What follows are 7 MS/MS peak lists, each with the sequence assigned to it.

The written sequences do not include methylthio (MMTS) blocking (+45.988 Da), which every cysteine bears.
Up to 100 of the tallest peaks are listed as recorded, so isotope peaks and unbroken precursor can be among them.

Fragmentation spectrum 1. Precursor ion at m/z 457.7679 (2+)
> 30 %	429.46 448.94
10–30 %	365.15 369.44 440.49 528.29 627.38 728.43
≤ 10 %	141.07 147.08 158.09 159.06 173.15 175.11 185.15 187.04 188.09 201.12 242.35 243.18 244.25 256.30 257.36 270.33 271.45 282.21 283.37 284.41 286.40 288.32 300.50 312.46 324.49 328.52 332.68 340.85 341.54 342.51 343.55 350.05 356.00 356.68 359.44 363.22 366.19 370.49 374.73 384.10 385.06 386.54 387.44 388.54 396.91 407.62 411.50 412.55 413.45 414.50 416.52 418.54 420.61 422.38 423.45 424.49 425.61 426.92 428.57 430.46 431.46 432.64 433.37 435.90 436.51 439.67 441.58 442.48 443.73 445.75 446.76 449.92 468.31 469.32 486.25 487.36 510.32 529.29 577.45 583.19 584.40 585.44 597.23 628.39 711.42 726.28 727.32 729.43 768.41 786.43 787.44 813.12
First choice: GETVVPGKK, probability 99%
Molecular formula: C40H71N11O13; Theoretical neutral mass: 913.5233 Da; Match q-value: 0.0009
Fragment annotation:
528.29 → y5
627.38 → y6 +V
728.43 → y7 +T
365.15 → y7 2+
187.04 → b2 +GE
486.25 → b5 +TVV
510.32 → y5-H2O
468.31 → b5-H2O
159.06 → a2
429.46 → y8 2+ or y4
448.94 → prec-H2O 2+
469.32 → b5-H2O 13C
487.36 → b5 13C
529.29 → y5 13C
628.39 → y6 13C
729.43 → y7 13C

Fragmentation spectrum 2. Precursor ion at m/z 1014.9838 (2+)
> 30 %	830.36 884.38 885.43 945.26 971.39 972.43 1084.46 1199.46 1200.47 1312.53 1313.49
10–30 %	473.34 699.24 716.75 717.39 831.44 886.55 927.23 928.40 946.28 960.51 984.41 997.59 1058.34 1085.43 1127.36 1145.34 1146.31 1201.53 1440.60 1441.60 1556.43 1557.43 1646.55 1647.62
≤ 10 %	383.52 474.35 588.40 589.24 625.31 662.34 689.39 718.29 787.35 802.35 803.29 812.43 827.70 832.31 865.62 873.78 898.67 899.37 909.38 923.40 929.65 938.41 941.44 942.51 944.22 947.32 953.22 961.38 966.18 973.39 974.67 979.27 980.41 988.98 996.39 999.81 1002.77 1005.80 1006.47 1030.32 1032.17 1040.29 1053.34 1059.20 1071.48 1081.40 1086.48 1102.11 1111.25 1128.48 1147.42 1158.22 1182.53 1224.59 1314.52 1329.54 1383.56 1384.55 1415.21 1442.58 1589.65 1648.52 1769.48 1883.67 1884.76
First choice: PGEVGCGAIDISPAQDGGVLK, probability 90%
Molecular formula: C85H141N23O30S2; Theoretical neutral mass: 2027.9656 Da; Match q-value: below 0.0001; Organism: Bemisia tabaci
Fragment annotation:
473.34 → y5
588.40 → y6 +D
787.35 → y8 +AQ
884.38 → y9 +P
971.39 → y10 +S
1084.46 → y11 +I
1199.46 → y12 +D
1312.53 → y13 +I
1383.56 → y14 +A
1440.60 → y15 +G
1589.65 → y16 +C
1646.55 → y17 +G
717.39 → b8
830.36 → b9 +I
945.26 → b10 +D
1058.34 → b11 +I
1145.34 → b12 +S
1556.43 → b16
1769.48 → b19 +GGV
1182.53 → y12-NH3
927.23 → b10-H2O
1040.29 → b11-H2O
1127.36 → b12-H2O
802.35 → a9
1030.32 → a11
699.24 → b8-H2O or y7-NH3
718.29 → b8 13C
831.44 → b9 13C
885.43 → y9 13C
946.28 → b10 13C
972.43 → y10 13C
1059.20 → b11 13C
1085.43 → y11 13C
1128.48 → b12-H2O 13C
1146.31 → b12 13C
1200.47 → y12 13C
1384.55 → y14 13C
1557.43 → b16 13C
1647.62 → y17 13C

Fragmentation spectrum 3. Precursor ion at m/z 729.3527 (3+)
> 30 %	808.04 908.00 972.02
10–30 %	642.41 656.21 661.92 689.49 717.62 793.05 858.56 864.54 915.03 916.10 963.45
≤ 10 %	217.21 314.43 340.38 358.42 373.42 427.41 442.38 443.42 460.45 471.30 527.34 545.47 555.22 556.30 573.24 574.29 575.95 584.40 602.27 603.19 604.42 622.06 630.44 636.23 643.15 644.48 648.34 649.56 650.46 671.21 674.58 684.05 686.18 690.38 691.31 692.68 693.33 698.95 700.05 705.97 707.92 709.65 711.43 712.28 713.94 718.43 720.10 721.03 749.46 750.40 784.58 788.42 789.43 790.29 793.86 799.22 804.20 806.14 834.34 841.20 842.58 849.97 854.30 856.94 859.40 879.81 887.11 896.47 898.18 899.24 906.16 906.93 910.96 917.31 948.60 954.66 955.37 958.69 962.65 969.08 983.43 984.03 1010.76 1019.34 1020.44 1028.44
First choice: GYHLMSGGTDNHQVLANIMK, probability 99%
Molecular formula: C93H148N28O29S2; Theoretical neutral mass: 2185.0408 Da; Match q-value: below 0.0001; Organism: Bemisia tabaci
Fragment annotation:
721.03 → y13 2+
793.05 → y15 2+ +SG
858.56 → y16 2+ +M
915.03 → y17 2+ +L
656.21 → y18 3+ +H
471.30 → b4
602.27 → b5 +M
689.49 → y6 or b6
603.19 → b5 13C

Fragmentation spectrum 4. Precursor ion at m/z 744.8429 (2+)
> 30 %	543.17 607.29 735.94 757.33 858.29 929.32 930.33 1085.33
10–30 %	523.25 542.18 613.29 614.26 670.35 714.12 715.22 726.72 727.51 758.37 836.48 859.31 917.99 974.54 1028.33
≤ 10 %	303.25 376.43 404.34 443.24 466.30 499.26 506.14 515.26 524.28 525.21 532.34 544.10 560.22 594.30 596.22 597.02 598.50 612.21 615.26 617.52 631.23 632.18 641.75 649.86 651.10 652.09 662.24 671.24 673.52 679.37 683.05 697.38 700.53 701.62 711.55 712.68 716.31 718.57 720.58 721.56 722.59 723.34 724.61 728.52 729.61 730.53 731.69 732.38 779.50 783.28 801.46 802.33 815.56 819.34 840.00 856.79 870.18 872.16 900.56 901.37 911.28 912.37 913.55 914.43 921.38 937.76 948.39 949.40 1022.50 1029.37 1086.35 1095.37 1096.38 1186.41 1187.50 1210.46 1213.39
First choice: MGNTGVATSFFNDK, probability 99%
Molecular formula: C64H97N17O22S; Theoretical neutral mass: 1487.6715 Da; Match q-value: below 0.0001; Organism: Bemisia tabaci
Fragment annotation:
523.25 → y4
670.35 → y5 +F
757.33 → y6 +S
858.29 → y7 +T
929.32 → y8 +A
1028.33 → y9 +V
1085.33 → y10 +G
1186.41 → y11 +T
560.22 → b6
631.23 → b7 +A
732.38 → b8 +T
819.34 → b9 +S
911.28 → y8-H2O
912.37 → y8-NH3
443.24 → b5-H2O
542.18 → b6-H2O
613.29 → b7-H2O
614.26 → b7-NH3
714.12 → b8-H2O
948.39 → b10-H2O
1095.37 → b11-H2O
1096.38 → b11-NH3
1210.46 → b12-NH3
543.17 → y10 2+ or b6-NH3
735.94 → prec-H2O 2+
524.28 → y4 13C
615.26 → b7-NH3 13C
671.24 → y5 13C
758.37 → y6 13C
859.31 → y7 13C
930.33 → y8 13C
1029.37 → y9 13C
1086.35 → y10 13C
1187.50 → y11 13C

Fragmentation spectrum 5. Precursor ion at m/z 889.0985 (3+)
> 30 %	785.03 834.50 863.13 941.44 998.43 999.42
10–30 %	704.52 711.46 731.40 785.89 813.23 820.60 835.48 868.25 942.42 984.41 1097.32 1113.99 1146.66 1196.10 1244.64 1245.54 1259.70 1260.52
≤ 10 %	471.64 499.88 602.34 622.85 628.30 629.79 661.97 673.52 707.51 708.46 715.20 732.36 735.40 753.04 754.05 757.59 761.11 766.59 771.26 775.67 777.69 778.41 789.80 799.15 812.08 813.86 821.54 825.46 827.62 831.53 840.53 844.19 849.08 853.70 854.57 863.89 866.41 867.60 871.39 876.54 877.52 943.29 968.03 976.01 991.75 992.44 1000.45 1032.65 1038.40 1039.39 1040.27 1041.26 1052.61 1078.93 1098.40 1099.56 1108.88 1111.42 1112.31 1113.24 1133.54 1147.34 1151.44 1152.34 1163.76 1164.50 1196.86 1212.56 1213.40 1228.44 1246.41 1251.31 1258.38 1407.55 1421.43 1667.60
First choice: GEYDHLPEVAFYM[Oxidation]VGPIEEVVQK, probability 99%
Molecular formula: C122H181N27O38S; Theoretical neutral mass: 2664.2782 Da; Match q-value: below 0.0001
Fragment annotation:
731.40 → y6
941.44 → y8 +PI
998.43 → y9 +G
1244.64 → y11 +M[Oxidation]V
622.85 → y11 2+
1407.55 → y12 +Y
704.52 → y12 2+
813.23 → y14 2+ +AF
976.01 → y17 2+ +PEV
715.20 → b6
1040.27 → b9 +PEV
1111.42 → b10 +A
1258.38 → b11 +F
629.79 → b11 2+
1421.43 → b12 +Y
711.46 → b12 2+
785.03 → b13 2+ +M[Oxidation]
1667.60 → b14 +V
834.50 → b14 2+
1146.66 → b20 2+
1196.10 → b21 2+ +V
1260.52 → b22 2+ +Q
825.46 → b14-H2O 2+
471.64 → b8 2+ or y8 2+
863.13 → y15 2+ or b15 2+
1097.32 → b19 2+ or y10
732.36 → y6 13C
942.42 → y8 13C
999.42 → y9 13C
1041.26 → b9 13C
1112.31 → b10 13C

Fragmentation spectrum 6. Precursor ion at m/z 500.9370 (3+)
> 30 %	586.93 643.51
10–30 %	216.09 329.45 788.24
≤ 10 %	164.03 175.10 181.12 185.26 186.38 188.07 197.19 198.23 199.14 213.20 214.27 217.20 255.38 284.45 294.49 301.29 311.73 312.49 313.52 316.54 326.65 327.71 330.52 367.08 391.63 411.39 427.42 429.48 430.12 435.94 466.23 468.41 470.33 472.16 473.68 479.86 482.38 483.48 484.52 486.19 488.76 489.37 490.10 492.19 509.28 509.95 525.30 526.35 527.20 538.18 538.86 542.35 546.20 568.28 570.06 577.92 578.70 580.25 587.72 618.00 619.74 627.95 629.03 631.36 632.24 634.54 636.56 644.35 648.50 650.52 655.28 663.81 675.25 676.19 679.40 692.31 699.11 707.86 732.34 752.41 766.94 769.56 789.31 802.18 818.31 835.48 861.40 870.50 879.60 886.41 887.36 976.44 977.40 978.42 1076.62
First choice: SQLPVPFTYGVHR, probability 90%
Molecular formula: C70H105N19O18; Theoretical neutral mass: 1499.7885 Da; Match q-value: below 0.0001; Organism: Bemisia tabaci
Fragment annotation:
488.76 → y8 2+
586.93 → y10 2+ +PV
643.51 → y11 2+ +L
216.09 → b2 +SQ
329.45 → b3 +L
479.86 → y8-H2O 2+

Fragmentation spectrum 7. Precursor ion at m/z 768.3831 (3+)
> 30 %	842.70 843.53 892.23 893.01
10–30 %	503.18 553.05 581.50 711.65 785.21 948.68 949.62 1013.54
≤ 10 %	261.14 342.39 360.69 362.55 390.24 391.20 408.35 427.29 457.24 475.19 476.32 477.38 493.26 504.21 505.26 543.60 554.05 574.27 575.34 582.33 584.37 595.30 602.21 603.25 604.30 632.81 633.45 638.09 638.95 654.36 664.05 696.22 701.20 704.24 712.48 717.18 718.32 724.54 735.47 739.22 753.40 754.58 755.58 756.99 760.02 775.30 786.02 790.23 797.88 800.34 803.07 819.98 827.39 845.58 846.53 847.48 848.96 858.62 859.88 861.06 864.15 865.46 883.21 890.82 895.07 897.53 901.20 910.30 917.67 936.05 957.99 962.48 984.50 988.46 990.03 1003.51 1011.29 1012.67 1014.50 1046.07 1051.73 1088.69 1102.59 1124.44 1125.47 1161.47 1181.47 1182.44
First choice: ECEIVDFFIGPYLKDEVLK, probability 99%
Molecular formula: C107H163N21O31S2; Theoretical neutral mass: 2302.1265 Da; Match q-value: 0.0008; Organism: Bemisia tabaci
Fragment annotation:
553.05 → y9 2+
581.50 → y10 2+ +G
638.09 → y11 2+ +I
711.65 → y12 2+ +F
785.21 → y13 2+ +F
842.70 → y14 2+ +D
892.23 → y15 2+ +V
948.68 → y16 2+ +I
503.18 → b4-H2O
602.21 → b5-H2O
717.18 → b6-H2O
1011.29 → b8-H2O
1124.44 → b9-H2O
1013.54 → y17 2+ or b17-H2O 2+
504.21 → b4-H2O 13C
718.32 → b6-H2O 13C

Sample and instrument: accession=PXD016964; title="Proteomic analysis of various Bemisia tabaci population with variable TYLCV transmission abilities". The biological source of the sample is Bemisia tabaci. Conditions of this sample: material: whole adult insects; medium: cotton seedlings. Peptides were produced with trypsin as the protease. MS used: LTQ Orbitrap Velos. Low-resolution MS/MS; allow 0.5 m/z on fragment masses.